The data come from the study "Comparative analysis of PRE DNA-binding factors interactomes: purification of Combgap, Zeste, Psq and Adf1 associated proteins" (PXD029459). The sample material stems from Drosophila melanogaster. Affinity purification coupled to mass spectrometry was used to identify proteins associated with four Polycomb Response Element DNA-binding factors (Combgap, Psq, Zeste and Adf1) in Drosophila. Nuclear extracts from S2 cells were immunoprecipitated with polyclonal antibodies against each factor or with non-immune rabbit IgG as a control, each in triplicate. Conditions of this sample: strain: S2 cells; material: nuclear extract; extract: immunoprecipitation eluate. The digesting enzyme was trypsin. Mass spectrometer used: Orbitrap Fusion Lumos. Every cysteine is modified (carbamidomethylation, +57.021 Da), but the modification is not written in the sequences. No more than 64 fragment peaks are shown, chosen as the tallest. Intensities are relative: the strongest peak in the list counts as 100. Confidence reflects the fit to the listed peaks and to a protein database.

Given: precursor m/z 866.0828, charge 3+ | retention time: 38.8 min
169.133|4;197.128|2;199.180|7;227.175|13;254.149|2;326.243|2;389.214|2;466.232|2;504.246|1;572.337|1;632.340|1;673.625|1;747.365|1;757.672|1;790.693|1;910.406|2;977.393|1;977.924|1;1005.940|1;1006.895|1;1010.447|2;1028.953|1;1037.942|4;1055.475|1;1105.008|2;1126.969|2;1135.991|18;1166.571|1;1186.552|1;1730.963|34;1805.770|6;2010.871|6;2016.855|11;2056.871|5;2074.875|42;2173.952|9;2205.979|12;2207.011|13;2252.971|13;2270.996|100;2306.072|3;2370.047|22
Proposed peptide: LIVPVGPDGGSQYM[+15.9949]QQYDKDANGK
Probability: 0.90
PTMs: oxidation on M14
Calculated mass: 2595.2275 Da
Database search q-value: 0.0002
Observed mass: 2595.227 Da
Stretches of unproven order: G6-D8, G9-Y17, A21-K24
What each peak is:
169.133|4 int. VP-CO;197.128|2 int. VP;199.180|7 a(2);227.175|13 b(2);254.149|2 int. PVG;326.243|2 b(3);389.214|2 y(4);466.232|2 int. PVGPD;504.246|1 y(5);572.337|1 ?;632.340|1 y(6);673.625|1 ?;747.365|1 y(7);757.672|1 y(21)^3;790.693|1 y(22)^3;910.406|2 ?;977.393|1 ?;977.924|1 ?;1005.940|1 y(19)-CH4SO^2;1006.895|1 ?;1010.447|2 ?;1028.953|1 ?;1037.942|4 y(19)^2;1055.475|1 ?;1105.008|2 ?;1126.969|2 ?;1135.991|18 y(21)^2;1166.571|1 ?;1186.552|1 ?;1730.963|34 ?;1805.770|6 y(16);2010.871|6 y(19)-CH4SO;2016.855|11 ?;2056.871|5 y(19)-H2O;2074.875|42 y(19);2173.952|9 y(20);2205.979|12 ?;2207.011|13 y(21)-CH4SO;2252.971|13 y(21)-H2O;2270.996|100 y(21);2306.072|3 y(22)-CH4SO;2370.047|22 y(22)